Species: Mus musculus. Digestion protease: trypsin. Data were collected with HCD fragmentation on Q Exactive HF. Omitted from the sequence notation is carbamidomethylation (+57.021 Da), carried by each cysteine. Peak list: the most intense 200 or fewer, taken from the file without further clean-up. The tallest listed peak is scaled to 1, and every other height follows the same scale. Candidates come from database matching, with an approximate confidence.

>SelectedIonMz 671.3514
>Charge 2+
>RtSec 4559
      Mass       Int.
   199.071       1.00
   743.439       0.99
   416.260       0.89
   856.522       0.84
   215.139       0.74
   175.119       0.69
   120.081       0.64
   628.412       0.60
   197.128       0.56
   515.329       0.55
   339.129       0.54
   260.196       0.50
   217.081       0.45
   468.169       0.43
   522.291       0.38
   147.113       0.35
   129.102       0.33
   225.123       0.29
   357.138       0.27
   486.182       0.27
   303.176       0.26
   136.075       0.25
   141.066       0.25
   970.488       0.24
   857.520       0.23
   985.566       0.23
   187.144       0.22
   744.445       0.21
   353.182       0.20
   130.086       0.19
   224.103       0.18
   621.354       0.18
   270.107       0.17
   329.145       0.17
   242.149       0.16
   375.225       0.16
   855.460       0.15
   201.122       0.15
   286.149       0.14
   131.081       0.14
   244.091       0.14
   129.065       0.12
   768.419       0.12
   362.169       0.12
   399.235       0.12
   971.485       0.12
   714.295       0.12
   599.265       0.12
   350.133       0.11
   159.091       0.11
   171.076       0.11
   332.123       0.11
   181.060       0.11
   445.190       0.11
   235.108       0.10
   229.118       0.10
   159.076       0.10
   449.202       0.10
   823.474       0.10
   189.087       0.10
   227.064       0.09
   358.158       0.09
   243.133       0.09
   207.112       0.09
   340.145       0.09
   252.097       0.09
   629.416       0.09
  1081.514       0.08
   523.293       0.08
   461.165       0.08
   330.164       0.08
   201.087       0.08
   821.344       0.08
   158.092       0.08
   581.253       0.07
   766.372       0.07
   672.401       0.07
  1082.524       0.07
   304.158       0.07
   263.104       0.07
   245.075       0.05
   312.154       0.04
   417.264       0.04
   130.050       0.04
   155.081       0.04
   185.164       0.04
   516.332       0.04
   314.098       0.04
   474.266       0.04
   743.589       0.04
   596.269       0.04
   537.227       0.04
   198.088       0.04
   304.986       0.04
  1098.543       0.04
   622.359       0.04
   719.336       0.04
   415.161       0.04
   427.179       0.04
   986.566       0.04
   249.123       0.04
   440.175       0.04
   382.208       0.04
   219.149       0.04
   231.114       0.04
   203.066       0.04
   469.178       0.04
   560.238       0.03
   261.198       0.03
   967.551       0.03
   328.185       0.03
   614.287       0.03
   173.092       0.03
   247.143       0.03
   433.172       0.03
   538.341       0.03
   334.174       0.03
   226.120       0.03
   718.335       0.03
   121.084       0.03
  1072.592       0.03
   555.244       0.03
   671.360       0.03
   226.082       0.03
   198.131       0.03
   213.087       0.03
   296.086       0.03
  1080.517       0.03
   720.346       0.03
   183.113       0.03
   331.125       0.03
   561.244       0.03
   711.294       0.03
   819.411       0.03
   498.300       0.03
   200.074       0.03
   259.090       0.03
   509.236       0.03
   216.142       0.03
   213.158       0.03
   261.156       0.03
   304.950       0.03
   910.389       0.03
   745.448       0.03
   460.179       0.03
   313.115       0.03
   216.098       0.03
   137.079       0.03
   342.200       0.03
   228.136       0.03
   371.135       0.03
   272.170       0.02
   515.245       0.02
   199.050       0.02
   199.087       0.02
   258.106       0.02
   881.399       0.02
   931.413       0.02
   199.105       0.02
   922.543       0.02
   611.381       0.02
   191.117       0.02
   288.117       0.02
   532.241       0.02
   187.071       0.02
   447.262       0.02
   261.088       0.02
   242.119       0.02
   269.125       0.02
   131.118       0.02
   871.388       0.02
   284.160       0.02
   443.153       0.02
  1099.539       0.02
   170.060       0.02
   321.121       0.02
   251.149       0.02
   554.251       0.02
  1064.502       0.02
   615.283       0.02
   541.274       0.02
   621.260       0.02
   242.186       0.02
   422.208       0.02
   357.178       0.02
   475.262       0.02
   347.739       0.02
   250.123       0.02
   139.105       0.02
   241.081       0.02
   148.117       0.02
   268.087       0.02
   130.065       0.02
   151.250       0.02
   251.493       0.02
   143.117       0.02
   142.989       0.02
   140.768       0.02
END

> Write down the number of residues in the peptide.
It contains 12 residues.

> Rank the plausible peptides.
[-17.0265]-QSASELDLVLQR
Chance of being right: 99%

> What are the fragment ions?
175.119 = y1; 303.176 = y2; 416.260 = y3; 515.329 = y4; 628.412 = y5; 743.439 = y6; 856.522 = y7; 985.566 = y8; 1072.592 = y9; 199.071 = b2; 270.107 = b3; 357.138 = b4; 486.182 = b5; 599.265 = b6; 714.295 = b7; 158.092 = y1-NH3; 286.149 = y2-NH3; 399.235 = y3-NH3; 498.300 = y4-NH3; 611.381 = y5-NH3; 967.551 = y8-H2O; 181.060 = b2-H2O; 252.097 = b3-H2O; 339.129 = b4-H2O; 468.169 = b5-H2O; 581.253 = b6-H2O; 171.076 = a2; 329.145 = a4; 131.081 = internal SA-CO; 141.066 = internal SA-H2O; 159.076 = internal SA; 185.164 = internal LV-CO; 189.087 = internal SE-CO; 201.122 = internal LD-CO; 213.158 = internal LV; 215.139 = internal EL-CO; 217.081 = internal SE; 225.123 = internal EL-H2O; 229.118 = internal LD; 242.149 = internal LQ; 243.133 = internal EL; 288.117 = internal ASE; 312.154 = internal SEL-H2O; 328.185 = internal DLV; 330.164 = internal SEL; 342.200 = internal LDL; 358.158 = internal ELD; 445.190 = internal SELD; 200.074 = b2 isotope; 216.142 = internal EL-CO isotope; 417.264 = y3 isotope; 516.332 = y4 isotope; 629.416 = y5 isotope; 744.445 = y6 isotope; 745.448 = y6 2nd isotope; 857.520 = y7 isotope; 986.566 = y8 isotope

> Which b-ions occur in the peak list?
b2, b3, b4, b5, b6 and b7.

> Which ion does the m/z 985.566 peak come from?
The m/z 985.566 peak is y8, meaning the last 8 residues (ELDLVLQR), charge 1+.

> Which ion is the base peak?
m/z 199.071: b2, the first 2 residues (QS), charge 1+.

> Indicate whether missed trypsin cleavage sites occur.
None present.